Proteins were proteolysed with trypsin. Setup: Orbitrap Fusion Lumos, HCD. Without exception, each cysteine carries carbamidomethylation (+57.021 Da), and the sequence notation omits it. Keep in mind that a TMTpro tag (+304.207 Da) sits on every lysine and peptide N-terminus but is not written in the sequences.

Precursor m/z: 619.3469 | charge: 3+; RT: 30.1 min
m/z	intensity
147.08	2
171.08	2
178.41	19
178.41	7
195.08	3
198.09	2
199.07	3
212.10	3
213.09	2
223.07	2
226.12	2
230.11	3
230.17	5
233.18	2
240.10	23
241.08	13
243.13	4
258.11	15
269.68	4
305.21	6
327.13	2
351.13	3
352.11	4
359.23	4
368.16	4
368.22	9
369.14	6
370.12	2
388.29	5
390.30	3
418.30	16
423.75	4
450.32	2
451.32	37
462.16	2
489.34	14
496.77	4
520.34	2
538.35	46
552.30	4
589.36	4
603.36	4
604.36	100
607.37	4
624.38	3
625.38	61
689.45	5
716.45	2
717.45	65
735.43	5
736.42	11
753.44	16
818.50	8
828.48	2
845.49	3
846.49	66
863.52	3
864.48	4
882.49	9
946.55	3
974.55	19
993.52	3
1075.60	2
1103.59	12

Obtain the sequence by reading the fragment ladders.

With m/z 619.3469 and charge 3+, the precursor has a neutral mass of 1855.019 Da.

The y ladder begins at 19.018 (water plus a proton) and is read from the C-terminus:
y1 451.32: +432.30 = K(+304.21)
y2 538.35: +87.03 = S
y3 625.38: +87.03 = S
y4 753.44: +128.06 = Q
y5 882.49: +129.05 = E
Spacing between the final y ion and MH+: 973.54 = residues not identified by this step

The b ladder begins at 1.007 (a proton) and is read from the N-terminus:
b1 418.30: +417.29 = L/I with the terminal +304.21
b2 489.34: +71.04 = A
b3 604.36: +115.02 = D
b4 717.45: +113.09 = L/I
b5 846.49: +129.04 = E
b6 974.55: +128.06 = Q
b7 1103.59: +129.04 = E

Matched peptide: LADLEQEQSSK. Calculated mass: 1855.018 Da. These steps cannot tell L from I.

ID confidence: 99%
Peak labels: 451.32 is y(1) +K | 538.35 is y(2) +S | 269.68 is y(2) 2+ | 625.38 is y(3) +S | 753.44 is y(4) +Q | 882.49 is y(5) +E | 418.30 is b(1) +L | 489.34 is b(2) +A | 604.36 is b(3) +D | 717.45 is b(4) +L | 846.49 is b(5) +E | 974.55 is b(6) +Q | 1103.59 is b(7) +E | 520.34 is y(2)-H2O | 607.37 is y(3)-H2O | 735.43 is y(4)-H2O | 736.42 is y(4)-NH3 | 368.22 is y(4)-H2O 2+ | 864.48 is y(5)-H2O | 993.52 is y(6)-NH3 | 496.77 is y(6)-H2O 2+ | 828.48 is b(5)-H2O | 390.30 is a(1) | 689.45 is a(4) | 818.50 is a(5) | 946.55 is a(6) | 1075.60 is a(7) | 230.11 is int. EQ-CO | 240.10 is int. EQ-H2O | 243.13 is int. LE | 258.11 is int. EQ | 305.21 is intact tag